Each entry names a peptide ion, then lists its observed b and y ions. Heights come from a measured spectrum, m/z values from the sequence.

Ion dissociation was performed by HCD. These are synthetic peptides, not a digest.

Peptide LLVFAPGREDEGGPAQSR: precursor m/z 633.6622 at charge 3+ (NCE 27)
175.119 <6> (y1);
227.175 <634> (b2);
262.151 <7> (y2);
279.653 <20> (y5²⁺);
308.164 <6> (y6²⁺);
326.244 <151> (b3);
336.675 <2> (y7²⁺);
390.210 <6> (y3);
461.247 <4> (y4);
473.312 <20> (b4);
544.349 <29> (b5);
601.281 <3> (y11²⁺);
615.321 <8> (y6);
629.792 <25> (y12²⁺);
642.833 <1> (b12²⁺);
672.342 <30> (y7);
678.319 <822> (y13²⁺);
713.837 <519> (y14²⁺);
787.371 <999> (y15²⁺);
801.385 <31> (y8);
836.906 <801> (y16²⁺);
893.448 <53> (y17²⁺);
916.412 <4> (y9);
1045.454 <2> (y10);
1341.680 <2> (b13)

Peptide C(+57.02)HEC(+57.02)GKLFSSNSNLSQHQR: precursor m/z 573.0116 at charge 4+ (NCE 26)
175.119 <219> (y1);
219.114 <169> (y5³⁺);
298.097 <306> (b2);
303.178 <152> (y2);
386.647 <149> (b6²⁺);
427.139 <142> (b3);
440.236 <242> (y3);
443.189 <259> (b7²⁺);
485.247 <130> (y8²⁺);
516.723 <194> (b8²⁺);
542.268 <125> (y9²⁺);
549.285 <118> (y14³⁺);
560.239 <151> (b9²⁺);
568.292 <717> (y15³⁺);
568.295 <717> (y4);
585.784 <170> (y10²⁺);
621.636 <137> (y16³⁺);
629.300 <575> (y11²⁺);
655.327 <755> (y5);
664.650 <267> (y17³⁺);
702.834 <999> (y12²⁺);
704.293 <133> (b12²⁺);
710.336 <110> (y18³⁺);
759.376 <235> (y13²⁺);
761.314 <315> (b13²⁺);
817.856 <133> (b14²⁺);
996.471 <158> (y17²⁺)

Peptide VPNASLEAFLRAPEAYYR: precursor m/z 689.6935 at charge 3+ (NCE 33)
175.119 <62> (y1);
197.128 <63> (b2);
311.171 <25> (b3);
338.182 <9> (y2);
382.208 <22> (b4);
399.693 <9> (y6²⁺);
469.241 <6> (b5);
501.246 <9> (y3);
513.262 <14> (y8²⁺);
569.804 <32> (y9²⁺);
572.283 <90> (y4);
643.338 <76> (y10²⁺);
678.857 <262> (y11²⁺);
743.378 <291> (y12²⁺);
798.378 <66> (y6);
799.920 <302> (y13²⁺);
843.436 <544> (y14²⁺);
869.415 <52> (y7);
878.954 <637> (y15²⁺);
935.976 <999> (y16²⁺);
984.502 <257> (y17²⁺)

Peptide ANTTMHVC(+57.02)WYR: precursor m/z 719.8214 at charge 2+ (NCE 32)
175.119 <218> (y1);
186.087 <256> (b2);
287.135 <88> (b3);
338.182 <116> (y2);
388.183 <44> (b4);
460.713 <426> (y6²⁺);
524.262 <127> (y3);
526.234 <121> (y7²⁺);
576.758 <150> (y8²⁺);
627.281 <222> (y9²⁺);
656.282 <167> (b6);
684.292 <834> (y4);
684.303 <834> (y10²⁺);
755.350 <88> (b7);
783.361 <777> (y5);
915.381 <67> (b8);
920.420 <999> (y6);
1051.460 <607> (y7);
1152.508 <299> (y8);
1253.555 <184> (y9)

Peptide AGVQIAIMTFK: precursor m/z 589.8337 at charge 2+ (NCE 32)
129.066 <43> (b2);
147.113 <108> (y1);
228.134 <555> (b3);
294.181 <176> (y2);
355.699 <10> (y6²⁺);
356.193 <292> (b4);
395.229 <308> (y3);
469.277 <72> (b5);
476.270 <38> (y8²⁺);
526.269 <474> (y4);
540.314 <55> (b6);
639.353 <294> (y5);
653.398 <15> (b7);
710.391 <999> (y6);
784.439 <9> (b8);
823.475 <826> (y7);
951.533 <435> (y8);
1050.602 <24> (y9);
1107.623 <40> (y10)

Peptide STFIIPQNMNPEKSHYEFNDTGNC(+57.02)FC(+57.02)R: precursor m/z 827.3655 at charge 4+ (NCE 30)
175.119 <93> (y1);
189.087 <230> (b2);
335.150 <60> (y2);
336.155 <469> (b3);
449.239 <444> (b4);
482.218 <96> (y3);
562.324 <67> (b5);
642.249 <132> (y4);
813.313 <288> (y6);
860.336 <70> (y13²⁺);
883.362 <50> (y21³⁺);
914.361 <307> (y7);
915.713 <999> (y22³⁺);
953.407 <273> (y23³⁺);
967.899 <95> (y15²⁺);
991.437 <47> (b25³⁺);
1029.388 <113> (y8);
1080.947 <222> (y17²⁺);
1137.968 <101> (y18²⁺);
1143.431 <158> (y9);
1203.488 <68> (y19²⁺);
1260.510 <219> (y20²⁺);
1290.499 <141> (y10);
1324.539 <57> (y21²⁺);
1373.066 <183> (y22²⁺);
1419.542 <107> (y11);
1582.605 <48> (y12)

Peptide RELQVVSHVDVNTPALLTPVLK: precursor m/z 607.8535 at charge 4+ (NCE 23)
147.113 <77> (y1);
392.271 <40> (y7²⁺);
456.318 <106> (y4);
476.315 <874> (y9²⁺);
493.263 <176> (b13³⁺);
525.614 <61> (b14³⁺);
526.839 <37> (y10²⁺);
549.293 <155> (b15³⁺);
557.366 <346> (y5);
582.312 <85> (b10²⁺);
586.988 <43> (b16³⁺);
624.683 <34> (b17³⁺);
631.846 <149> (b11²⁺);
670.450 <472> (y6);
688.868 <650> (b12²⁺);
739.392 <999> (b13²⁺);
783.534 <295> (y7);
823.436 <749> (b15²⁺);
854.571 <127> (y8);
879.979 <207> (b16²⁺);
951.624 <210> (y9)

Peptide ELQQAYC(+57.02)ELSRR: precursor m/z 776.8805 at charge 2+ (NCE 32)
175.119 <749> (y1);
243.134 <117> (b2);
331.220 <59> (y2);
371.193 <243> (b3);
418.252 <79> (y3);
492.240 <72> (y7²⁺);
499.251 <122> (b4);
527.759 <112> (y8²⁺);
531.336 <226> (y4);
570.288 <180> (b5);
591.788 <219> (y9²⁺);
655.817 <515> (y10²⁺);
660.379 <59> (y5);
712.359 <999> (y11²⁺);
733.352 <58> (b6);
820.409 <108> (y6);
983.473 <132> (y7);
1054.510 <125> (y8);
1182.568 <119> (y9);
1310.627 <46> (y10);
1378.642 <332> (b11)

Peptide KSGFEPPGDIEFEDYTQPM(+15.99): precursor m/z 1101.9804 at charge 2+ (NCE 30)
166.053 <106> (y1);
263.106 <999> (y2);
391.165 <28> (y3);
420.224 <11> (b4);
492.212 <12> (y4);
549.267 <113> (b5);
579.277 <6> (b11²⁺);
646.320 <13> (b6);
655.276 <8> (y5);
717.333 <14> (b13²⁺);
774.846 <20> (b14²⁺);
906.902 <13> (b16²⁺);
915.421 <42> (b9);
1028.505 <32> (b10);
1157.547 <44> (b11);
1304.616 <20> (b12);
1433.658 <9> (b13);
1548.685 <10> (b14)

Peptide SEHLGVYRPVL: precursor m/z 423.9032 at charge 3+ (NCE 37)
132.102 <468> (y1);
217.082 <47> (b2);
231.170 <35> (y2);
262.627 <13> (b5²⁺);
328.223 <131> (y3);
354.141 <999> (b3);
467.225 <165> (b4);
471.743 <272> (b8²⁺);
484.324 <224> (y4);
520.270 <61> (b9²⁺);
524.246 <395> (b5);
527.314 <11> (y9²⁺);
569.804 <12> (b10²⁺);
591.835 <17> (y10²⁺);
623.315 <98> (b6);
647.388 <694> (y5);
746.456 <53> (y6);
803.477 <161> (y7);
916.561 <76> (y8)

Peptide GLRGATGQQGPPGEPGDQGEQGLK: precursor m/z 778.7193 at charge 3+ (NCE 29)
147.113 <49> (y1);
317.218 <49> (y3);
327.214 <35> (b3);
371.204 <28> (b8²⁺);
435.233 <50> (b9²⁺);
445.277 <42> (y4);
463.744 <160> (b10²⁺);
512.270 <114> (b11²⁺);
514.754 <499> (y10²⁺);
556.320 <61> (b6);
560.797 <32> (b12²⁺);
589.307 <58> (b13²⁺);
613.342 <51> (b7);
631.341 <88> (y6);
653.829 <213> (b14²⁺);
656.312 <64> (y13²⁺);
704.839 <800> (y14²⁺);
733.350 <183> (y15²⁺);
741.400 <186> (b8);
759.400 <104> (y7);
788.379 <23> (b17²⁺);
797.379 <27> (y16²⁺);
869.459 <288> (b9);
874.427 <31> (y8);
926.480 <666> (b10);
931.448 <57> (y9);
1023.533 <43> (b11);
1028.501 <999> (y10);
1157.543 <38> (y11);
1214.565 <57> (y12);
1306.650 <207> (b14);
1311.618 <247> (y13);
1408.670 <64> (y14);
1465.692 <54> (y15)

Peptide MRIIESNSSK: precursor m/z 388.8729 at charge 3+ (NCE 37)
147.113 <999> (y1);
201.120 <277> (b3²⁺);
234.145 <850> (y2);
288.149 <966> (b2);
321.177 <325> (y3);
322.183 <87> (b5²⁺);
401.233 <410> (b3);
435.220 <88> (y4);
514.317 <227> (b4);
522.252 <248> (y5);
643.360 <108> (b5)